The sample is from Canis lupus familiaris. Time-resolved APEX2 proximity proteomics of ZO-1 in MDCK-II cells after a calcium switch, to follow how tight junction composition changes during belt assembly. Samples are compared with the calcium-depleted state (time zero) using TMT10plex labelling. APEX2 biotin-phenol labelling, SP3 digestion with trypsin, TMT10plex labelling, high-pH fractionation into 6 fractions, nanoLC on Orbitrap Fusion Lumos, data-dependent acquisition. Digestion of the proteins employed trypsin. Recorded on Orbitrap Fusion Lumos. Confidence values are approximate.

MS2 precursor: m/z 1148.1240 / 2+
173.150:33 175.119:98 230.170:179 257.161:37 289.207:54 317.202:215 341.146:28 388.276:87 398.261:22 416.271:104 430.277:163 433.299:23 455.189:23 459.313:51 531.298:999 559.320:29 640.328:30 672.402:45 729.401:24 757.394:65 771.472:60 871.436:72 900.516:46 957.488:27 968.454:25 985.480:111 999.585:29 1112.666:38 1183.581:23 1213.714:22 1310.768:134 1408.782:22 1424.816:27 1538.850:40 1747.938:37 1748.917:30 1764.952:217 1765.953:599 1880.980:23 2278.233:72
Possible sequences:
- [TMT6plex]-SVDPENNPTLVEVLEGVVR | 99%
Formula: C97[13C]4H168N25[15N]O34
Theoretical neutral mass: 2294.2321 Da
Bonds covered: 15 of 18
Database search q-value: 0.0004
Taxon: Canis lupus
Observed mass: 2294.233 Da
Order not shown by the fragments: P4-E5, G16-V18
Annotated peaks: 175.119 y1 | 230.170 intact tag | 257.161 y2-NH3 | 289.207 a1 | 317.202 b1 | 341.146 int PEN | 388.276 a2 | 398.261 b2-H2O | 416.271 b2 | 430.277 y4 | 455.189 int PENN | 531.298 b3 | 559.320 y5 | 672.402 y6 | 729.401 a5 | 757.394 b5 | 771.472 y7 | 871.436 b6 | 900.516 y8 | 957.488 a7 | 968.454 b7-NH3 | 985.480 b7 | 999.585 y9 | 1112.666 y10 | 1183.581 b9 | 1213.714 y11 | 1310.768 y12 | 1424.816 y13 | 1538.850 y14 | 1747.938 y16-NH3 | 1764.952 y16